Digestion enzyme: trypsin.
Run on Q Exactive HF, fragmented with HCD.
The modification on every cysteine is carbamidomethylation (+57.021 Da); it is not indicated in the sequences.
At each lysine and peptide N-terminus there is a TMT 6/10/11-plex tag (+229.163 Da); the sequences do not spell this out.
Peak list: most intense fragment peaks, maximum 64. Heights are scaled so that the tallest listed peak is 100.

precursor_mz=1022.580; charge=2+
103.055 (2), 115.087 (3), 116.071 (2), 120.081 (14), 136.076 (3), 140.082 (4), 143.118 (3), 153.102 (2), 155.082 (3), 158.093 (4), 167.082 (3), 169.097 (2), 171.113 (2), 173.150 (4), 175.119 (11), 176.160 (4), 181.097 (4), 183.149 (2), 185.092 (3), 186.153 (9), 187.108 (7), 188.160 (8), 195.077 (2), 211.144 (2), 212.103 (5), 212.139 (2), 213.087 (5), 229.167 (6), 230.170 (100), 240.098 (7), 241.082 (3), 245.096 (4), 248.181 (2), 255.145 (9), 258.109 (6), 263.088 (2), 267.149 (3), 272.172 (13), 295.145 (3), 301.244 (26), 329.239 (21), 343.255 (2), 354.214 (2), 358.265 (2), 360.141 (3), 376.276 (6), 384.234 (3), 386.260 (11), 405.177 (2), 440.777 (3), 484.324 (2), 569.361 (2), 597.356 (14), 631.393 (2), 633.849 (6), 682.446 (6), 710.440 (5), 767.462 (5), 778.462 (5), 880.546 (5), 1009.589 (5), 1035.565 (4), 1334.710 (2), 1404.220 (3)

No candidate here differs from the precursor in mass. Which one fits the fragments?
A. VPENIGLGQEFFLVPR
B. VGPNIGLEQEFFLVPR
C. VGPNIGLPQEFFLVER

VGPNIGLEQEFFLVPR, choice B.

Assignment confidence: confident
Fragment ions:
120.08 imm F
158.09 y1-NH3
175.12 y1
230.17 tag ion
255.15 y2-NH3
272.17 y2
301.24 a1
329.24 b1
354.21 y3-NH3
358.27 a2
386.26 b2
405.18 int. QEF
484.32 y4
569.36 a4
597.36 b4
631.39 y5
682.45 a5
710.44 b5
767.46 b6
778.46 y6
880.55 b7
1009.59 b8
1035.57 y8
1334.71 y11